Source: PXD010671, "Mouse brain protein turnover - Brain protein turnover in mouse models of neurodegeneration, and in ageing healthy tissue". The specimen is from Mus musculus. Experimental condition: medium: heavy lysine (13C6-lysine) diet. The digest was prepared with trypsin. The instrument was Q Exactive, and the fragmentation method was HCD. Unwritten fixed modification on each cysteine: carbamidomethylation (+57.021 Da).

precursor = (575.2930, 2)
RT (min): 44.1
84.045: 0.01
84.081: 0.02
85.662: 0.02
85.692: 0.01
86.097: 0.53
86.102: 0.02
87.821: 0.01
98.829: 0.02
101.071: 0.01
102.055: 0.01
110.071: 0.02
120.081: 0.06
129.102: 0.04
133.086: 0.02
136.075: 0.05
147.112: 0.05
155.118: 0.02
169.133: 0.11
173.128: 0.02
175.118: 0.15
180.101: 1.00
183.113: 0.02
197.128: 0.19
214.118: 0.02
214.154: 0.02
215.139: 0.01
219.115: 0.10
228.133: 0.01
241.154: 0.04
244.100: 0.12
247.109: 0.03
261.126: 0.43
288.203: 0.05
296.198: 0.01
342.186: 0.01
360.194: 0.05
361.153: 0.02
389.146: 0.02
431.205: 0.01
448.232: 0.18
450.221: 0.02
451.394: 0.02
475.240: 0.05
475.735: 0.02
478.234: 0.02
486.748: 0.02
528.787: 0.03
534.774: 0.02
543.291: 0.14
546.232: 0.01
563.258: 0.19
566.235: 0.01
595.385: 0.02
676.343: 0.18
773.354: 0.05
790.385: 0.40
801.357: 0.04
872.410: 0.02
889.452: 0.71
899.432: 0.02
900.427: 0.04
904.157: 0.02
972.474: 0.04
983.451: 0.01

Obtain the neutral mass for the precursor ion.
1148.571 Da, from (m/z − 1.00728) × 2.

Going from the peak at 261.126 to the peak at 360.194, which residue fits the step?
Here the gap is 99.068, a match for valine (V) with its residue mass of 99.068.

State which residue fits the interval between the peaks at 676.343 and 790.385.
Delta = 114.042; match: asparagine (N) (residue mass 114.043).

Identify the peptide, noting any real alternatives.
LM(+15.99)VNLDCIR
ID confidence: very high

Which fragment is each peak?
y1 at 175.118; y2 at 288.203; y3 at 448.232; y4 at 563.258; y5 at 676.343; y6 at 790.385; y7 at 889.452; b2 at 261.126; b3 at 360.194; y3-NH3 at 431.205; y4-NH3 at 546.232; y6-NH3 at 773.354; b2-CH4SO at 197.128; b3-CH4SO at 296.198; b3-H2O at 342.186; precursor-CH4SO^2 at 543.291; int VN at 214.118; int M(+15.99)V-CO at 219.115; int NL at 228.133; int M(+15.99)V at 247.109; int M(+15.99)VN at 361.153; int LDC at 389.146; immonium L/I at 86.097

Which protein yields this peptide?
Neurexin-3 (Nrxn3, Q6P9K9), residues 745 to 753 (other genes whose proteins hold it: 1).

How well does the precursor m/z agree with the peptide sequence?
From the calculated m/z, 575.2914, an error of +2.8 ppm follows.